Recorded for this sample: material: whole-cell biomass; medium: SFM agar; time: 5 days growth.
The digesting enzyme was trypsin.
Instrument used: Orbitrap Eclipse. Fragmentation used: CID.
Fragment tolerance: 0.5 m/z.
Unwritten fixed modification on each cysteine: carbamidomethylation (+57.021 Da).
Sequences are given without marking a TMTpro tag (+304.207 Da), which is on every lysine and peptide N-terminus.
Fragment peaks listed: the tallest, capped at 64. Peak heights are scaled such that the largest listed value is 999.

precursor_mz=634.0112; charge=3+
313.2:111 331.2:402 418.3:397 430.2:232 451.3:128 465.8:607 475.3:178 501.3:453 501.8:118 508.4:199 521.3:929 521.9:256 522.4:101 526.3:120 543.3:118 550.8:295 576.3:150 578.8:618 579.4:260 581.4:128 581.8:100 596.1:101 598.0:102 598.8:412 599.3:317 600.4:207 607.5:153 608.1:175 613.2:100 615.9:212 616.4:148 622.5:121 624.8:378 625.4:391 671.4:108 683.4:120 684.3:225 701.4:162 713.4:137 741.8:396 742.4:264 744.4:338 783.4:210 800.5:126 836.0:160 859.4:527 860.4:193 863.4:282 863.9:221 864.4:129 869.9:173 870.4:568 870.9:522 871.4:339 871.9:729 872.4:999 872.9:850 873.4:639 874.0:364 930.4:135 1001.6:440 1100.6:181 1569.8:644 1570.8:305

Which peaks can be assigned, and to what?
| m/z | ion |
|---|---|
| 313.2 | y2-H2O |
| 331.2 | y2 |
| 418.3 | b1 |
| 430.2 | b6^2 |
| 475.3 | b2 |
| 501.3 | b8^2 |
| 521.3 | y10^2 |
| 526.3 | y4-NH3 |
| 543.3 | y4 |
| 550.8 | b9^2 |
| 578.8 | y11^2 |
| 683.4 | y6-H2O |
| 684.3 | y6-NH3 |
| 701.4 | y6 |
| 713.4 | y14^2 |
| 741.8 | y15^2 |
| 744.4 | b5 |
| 783.4 | y7-NH3 |
| 800.5 | y7 |
| 859.4 | b6 |
| 860.4 | b6 M+1 |
| 863.4 | b15^2 |
| 930.4 | b7 |
| 1001.6 | b8 |
| 1100.6 | b9 |
| 1569.8 | b14 |
| 1570.8 | b14 M+1 |

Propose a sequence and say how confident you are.
* LGPGDDAAVVSAPDRR, 0.99

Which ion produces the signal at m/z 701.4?
The signal at m/z 701.4 is annotated y6: the last 6 residues (SAPDRR), charge 1+.

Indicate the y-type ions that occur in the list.
y2, y4, y6, y7, y10, y11, y14 and y15.

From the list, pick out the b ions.
b1, b2, b5, b6, b7, b8, b9, b14 and b15.